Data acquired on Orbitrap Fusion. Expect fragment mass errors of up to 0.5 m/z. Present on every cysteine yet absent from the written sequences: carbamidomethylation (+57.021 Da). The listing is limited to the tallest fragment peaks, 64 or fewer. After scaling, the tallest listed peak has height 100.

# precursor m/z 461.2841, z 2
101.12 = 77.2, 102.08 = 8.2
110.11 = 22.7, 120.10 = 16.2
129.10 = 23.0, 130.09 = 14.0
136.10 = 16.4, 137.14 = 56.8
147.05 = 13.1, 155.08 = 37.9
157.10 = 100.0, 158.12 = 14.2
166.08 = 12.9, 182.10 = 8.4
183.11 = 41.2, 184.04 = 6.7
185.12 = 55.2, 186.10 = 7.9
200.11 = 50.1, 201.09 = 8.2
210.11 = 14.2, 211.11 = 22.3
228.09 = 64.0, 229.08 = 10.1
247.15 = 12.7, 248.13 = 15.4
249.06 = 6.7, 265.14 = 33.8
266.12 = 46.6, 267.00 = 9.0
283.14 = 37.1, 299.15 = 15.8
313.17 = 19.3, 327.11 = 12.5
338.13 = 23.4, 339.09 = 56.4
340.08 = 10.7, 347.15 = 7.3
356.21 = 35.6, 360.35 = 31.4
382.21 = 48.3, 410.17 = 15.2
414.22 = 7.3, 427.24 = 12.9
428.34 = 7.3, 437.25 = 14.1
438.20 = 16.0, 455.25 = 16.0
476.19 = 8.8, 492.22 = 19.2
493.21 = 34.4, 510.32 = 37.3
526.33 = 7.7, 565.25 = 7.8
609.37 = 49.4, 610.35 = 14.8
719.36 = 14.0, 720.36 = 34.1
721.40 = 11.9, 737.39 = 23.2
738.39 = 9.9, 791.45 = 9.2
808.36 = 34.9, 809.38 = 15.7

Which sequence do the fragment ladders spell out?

For the precursor at m/z 461.2841 in charge state 2+, the neutral mass is 920.554 Da.

y ladder from the C-terminus, baseline water + proton = 19.018:
y 155.08: +136.06 = a gap that this step does not resolve
y 283.14: +128.06 = K/Q
y 382.21: +99.07 = V
y 510.32: +128.11 = K/Q
y 609.37: +99.05 = V
y 737.39: +128.02 = K/Q
y 808.36: +70.97 = A
Last y ion to whole peptide (MH+): 113.20 = L/I

b series, reading in from the N-terminus, initial value a proton (1.007):
b2 185.12: +184.11 = possibly A + L/I, or P + S
b3 313.17: +128.05 = K/Q

These singly charged ions give only part of the sequence: LA(K/Q)V(K/Q)V(K/Q)<gap 136.06>. L stands for leucine or isoleucine, which have the same mass.

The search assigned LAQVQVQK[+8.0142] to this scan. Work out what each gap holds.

Gap 136.06 -> K[+8.0142] (136.109)
Its calculated mass is 920.553 Da, and the precursor gives 920.554.

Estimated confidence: 99%
Peak assignments: 155.08 -> y1, 283.14 -> y2, 382.21 -> y3, 510.32 -> y4, 609.37 -> y5, 737.39 -> y6, 808.36 -> y7, 185.12 -> b2, 313.17 -> b3, 137.14 -> y1-H2O, 265.14 -> y2-H2O, 791.45 -> y7-NH3, 157.10 -> a2, 610.35 -> y5 M+1, 738.39 -> y6 M+1, 809.38 -> y7 M+1